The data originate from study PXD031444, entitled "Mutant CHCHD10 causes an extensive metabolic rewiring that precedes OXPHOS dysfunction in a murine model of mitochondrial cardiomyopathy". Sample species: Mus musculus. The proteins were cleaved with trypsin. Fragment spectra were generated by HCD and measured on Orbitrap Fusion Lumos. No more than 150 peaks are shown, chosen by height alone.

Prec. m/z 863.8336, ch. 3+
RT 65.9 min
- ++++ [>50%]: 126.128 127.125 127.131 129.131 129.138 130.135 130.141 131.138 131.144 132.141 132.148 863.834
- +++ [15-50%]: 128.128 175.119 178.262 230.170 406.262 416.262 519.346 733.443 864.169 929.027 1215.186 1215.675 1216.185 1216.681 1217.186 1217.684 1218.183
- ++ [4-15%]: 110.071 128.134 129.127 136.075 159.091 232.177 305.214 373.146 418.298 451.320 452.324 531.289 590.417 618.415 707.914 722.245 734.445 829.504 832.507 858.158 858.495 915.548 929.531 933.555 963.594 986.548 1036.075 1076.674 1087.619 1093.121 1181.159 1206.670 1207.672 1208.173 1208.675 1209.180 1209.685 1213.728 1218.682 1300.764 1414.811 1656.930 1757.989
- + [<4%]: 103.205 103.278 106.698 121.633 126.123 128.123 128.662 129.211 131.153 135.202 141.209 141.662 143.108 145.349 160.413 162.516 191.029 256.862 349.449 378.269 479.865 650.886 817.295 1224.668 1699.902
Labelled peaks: 110.071 [imm H], 126.123 [tag reporter], 126.128 [tag reporter], 127.125 [tag reporter], 127.131 [tag reporter], 128.123 [tag reporter], 128.128 [tag reporter], 128.134 [tag reporter], 129.127 [tag reporter], 129.131 [tag reporter], 129.138 [tag reporter], 130.135 [tag reporter], 130.141 [tag reporter], 131.138 [tag reporter], 131.144 [tag reporter], 132.141 [tag reporter], 132.148 [tag reporter], 175.119 [y1], 305.214 [whole tag], 378.269 [a1], 406.262 [b1], 416.262 [y3], 519.346 [b2], 531.289 [y4], 590.417 [a3], 618.415 [b3], 650.886 [y8++], 707.914 [y9++], 733.443 [b4], 734.445 [b4 13C], 832.507 [b5], 858.158 [precursor-NH3+++], 858.495 [precursor-NH3+++ 13C], 863.834 [precursor+++], 864.169 [precursor+++ 13C], 915.548 [b6-H2O], 929.027 [y13++], 929.531 [y13++ 13C], 933.555 [b6], 963.594 [y5], 986.548 [y14++], 1036.075 [y15++], 1076.674 [y6], 1087.619 [b14++], 1213.728 [y7], 1300.764 [y8], 1414.811 [y9], 1656.930 [y11], 1757.989 [y12]
Plausible peptides:
- [TMTpro]-TLVDVTLENSHIK[TMTpro]DQIR (99%)
Molecular formula: C101[13C]14H195N27[15N]4O35
Calculated monoisotopic mass: 2588.4783 Da
Intensity explained: 77%
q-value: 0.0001
Protein match: Myocardial zonula adherens protein (Myzap, Q3UIJ9)
Protein positions: 177-193
Measured neutral mass: 2588.479 Da
Order not shown by the fragments: L7-E8, Q15-I16